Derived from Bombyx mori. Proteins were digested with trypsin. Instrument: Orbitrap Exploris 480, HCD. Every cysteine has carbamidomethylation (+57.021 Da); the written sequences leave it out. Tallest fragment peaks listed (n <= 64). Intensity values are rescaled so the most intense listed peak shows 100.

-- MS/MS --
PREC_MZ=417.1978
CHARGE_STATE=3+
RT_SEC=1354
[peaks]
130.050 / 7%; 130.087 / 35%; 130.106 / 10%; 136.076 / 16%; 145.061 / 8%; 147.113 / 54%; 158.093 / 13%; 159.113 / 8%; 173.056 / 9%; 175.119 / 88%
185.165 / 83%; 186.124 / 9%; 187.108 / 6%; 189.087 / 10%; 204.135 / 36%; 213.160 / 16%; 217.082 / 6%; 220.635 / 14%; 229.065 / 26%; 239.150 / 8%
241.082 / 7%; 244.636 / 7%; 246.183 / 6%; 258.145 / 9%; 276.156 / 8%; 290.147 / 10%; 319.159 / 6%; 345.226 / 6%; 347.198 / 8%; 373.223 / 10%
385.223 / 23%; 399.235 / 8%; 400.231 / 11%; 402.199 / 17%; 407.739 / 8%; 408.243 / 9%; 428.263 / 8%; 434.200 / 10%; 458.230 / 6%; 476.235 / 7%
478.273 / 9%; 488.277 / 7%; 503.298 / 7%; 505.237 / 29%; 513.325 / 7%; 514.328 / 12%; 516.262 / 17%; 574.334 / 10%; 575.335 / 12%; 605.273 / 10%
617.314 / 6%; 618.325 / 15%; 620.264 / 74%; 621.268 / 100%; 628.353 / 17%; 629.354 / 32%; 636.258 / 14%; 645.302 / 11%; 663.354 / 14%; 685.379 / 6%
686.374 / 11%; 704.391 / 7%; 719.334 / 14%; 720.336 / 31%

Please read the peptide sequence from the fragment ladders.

The uncharged mass of the precursor at m/z 417.1978 (3+) is 1248.572 Da.

Take water plus a proton (19.018) as the start and read the y series from the C-terminus:
y1 147.113: +128.095 = K
y2 276.156: +129.043 = E
y3 347.198: +71.042 = A
y4 476.235: +129.037 = E
y5 605.273: +129.038 = E
From the final y ion to the whole peptide (MH+): 644.31 = a gap, not read here

b ladder, starting at 1.007 for a proton, read from the N-terminus:
b 385.223: +384.216 = a gap, not read here
b 516.262: +131.039 = M
b 645.302: +129.040 = E

Sequence with mass gaps: [gap 384.216]MEEEAEK.

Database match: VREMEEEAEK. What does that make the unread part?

Gap 384.216 -> VRE (384.212)
Total: 1248.566 Da calculated, 1248.572 Da from the precursor.

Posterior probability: 99%
Peak annotations: 130.087 y1-NH3; 147.113 y1; 239.150 b2-NH3; 258.145 y2-H2O; 276.156 y2; 347.198 y3; 385.223 b3; 458.230 y4-H2O; 476.235 y4; 516.262 b4; 605.273 y5; 645.302 b5
Probable co-eluting peptide: IVDASGDR, 2+, precursor 416.71. Ions: 175.119 y1; 213.160 b2; 290.147 y2; 434.200 y4; 505.237 y5; 620.264 y6; 719.334 y7